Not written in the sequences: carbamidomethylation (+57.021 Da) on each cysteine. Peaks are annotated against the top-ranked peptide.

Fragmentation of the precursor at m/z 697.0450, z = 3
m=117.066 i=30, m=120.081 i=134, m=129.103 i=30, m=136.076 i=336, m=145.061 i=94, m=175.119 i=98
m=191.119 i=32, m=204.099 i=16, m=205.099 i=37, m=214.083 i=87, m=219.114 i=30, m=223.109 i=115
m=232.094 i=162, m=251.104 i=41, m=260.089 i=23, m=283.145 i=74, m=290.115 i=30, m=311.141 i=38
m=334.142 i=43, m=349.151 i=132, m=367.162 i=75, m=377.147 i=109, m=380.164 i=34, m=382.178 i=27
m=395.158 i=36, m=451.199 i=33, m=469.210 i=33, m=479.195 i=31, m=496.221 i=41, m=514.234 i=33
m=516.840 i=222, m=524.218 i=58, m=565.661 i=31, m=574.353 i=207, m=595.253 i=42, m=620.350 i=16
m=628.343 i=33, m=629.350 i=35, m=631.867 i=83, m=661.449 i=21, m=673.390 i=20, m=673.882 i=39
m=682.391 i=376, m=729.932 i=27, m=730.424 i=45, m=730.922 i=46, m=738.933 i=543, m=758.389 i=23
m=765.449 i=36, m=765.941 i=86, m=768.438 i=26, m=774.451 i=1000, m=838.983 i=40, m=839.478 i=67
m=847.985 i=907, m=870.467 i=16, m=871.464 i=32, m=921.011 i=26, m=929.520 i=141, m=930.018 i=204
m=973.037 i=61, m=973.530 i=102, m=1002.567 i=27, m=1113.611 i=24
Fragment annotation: 774.451: y13 2+; 847.985: y14 2+; 738.933: y12 2+; 682.391: y11 2+; 136.076: Imm-Y; 516.840: y8 2+; 574.353: y9 2+; 930.018: y15 2+ M+1; 232.094: b3; 929.520: y15 2+; 120.081: Imm-F; 223.109: int SY-CO; 377.147: b4-H2O; 973.530: y16 2+ M+1; 175.119: y1; 145.061: b2; 214.083: b3-H2O; 765.941: y13-NH3 2+; 631.867: y10 2+; 367.162: a4; 283.145: int YF-CO; 839.478: y14-NH3 2+; 973.037: y16 2+; 524.218: b5-H2O; 730.922: y12-NH3 2+ M+1; 730.424: y12-NH3 2+; 595.253: b6-H2O; 251.104: int SY; 838.983: y14-H2O 2+; 673.882: y11-NH3 2+; 311.141: int YF; 765.449: y13-H2O 2+; 395.158: b4; 469.210: int SYFA; 191.119: int FA-CO; 117.066: a2; 219.114: int FA; 729.932: y12-H2O 2+; 382.178: int YFA; 921.011: y15-NH3 2+; 661.449: y5; 673.390: y11-H2O 2+; 204.099: a3
Top candidate: SGSYFALTDDSKRLILFR - confident
Chemical formula: C95H149N25O28
Explained intensity: 89%
Protein: tRNA (guanine-N(7)-)-methyltransferase non-catalytic subunit WDR4 (WDR4, P57081)
Residues: 72-89
Residues whose order the peaks leave open: S1-G2, S11-R13, L14-F17

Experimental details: The sample was prepared from Homo sapiens. The proteins were cleaved with trypsin. Fragment ions were generated by HCD.